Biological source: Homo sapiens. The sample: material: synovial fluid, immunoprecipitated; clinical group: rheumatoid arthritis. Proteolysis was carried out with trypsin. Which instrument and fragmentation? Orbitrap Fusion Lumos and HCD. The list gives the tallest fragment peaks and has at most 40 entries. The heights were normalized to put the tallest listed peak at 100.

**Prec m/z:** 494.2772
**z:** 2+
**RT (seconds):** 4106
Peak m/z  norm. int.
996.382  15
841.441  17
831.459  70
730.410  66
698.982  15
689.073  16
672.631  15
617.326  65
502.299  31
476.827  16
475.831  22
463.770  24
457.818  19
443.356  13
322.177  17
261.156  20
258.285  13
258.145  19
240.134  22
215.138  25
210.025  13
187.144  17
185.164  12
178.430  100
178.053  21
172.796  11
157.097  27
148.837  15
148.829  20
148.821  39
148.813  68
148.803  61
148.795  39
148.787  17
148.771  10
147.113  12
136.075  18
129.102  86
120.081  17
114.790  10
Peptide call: (carb)-LTLDIQNK (confidence 0.85)
Modifications: carbamylation on the N-terminus | Molecular formula: C42H74N12O15 | Calculated mass: 986.5397 Da | Error: +0.2 ppm | Share of listed intensity explained: 38% | Cleavages seen: 6 of 7 | Observed mass: 986.540 Da | Order taken from the database: I5-Q6
Identified fragments:
- 147.11: y1
- 261.16: y2
- 502.30: y4
- 617.33: y5
- 730.41: y6
- 831.46: y7
- 157.10: b1
- 258.15: b2
- 841.44: b7
- 240.13: b2-H2O
- 129.10: a1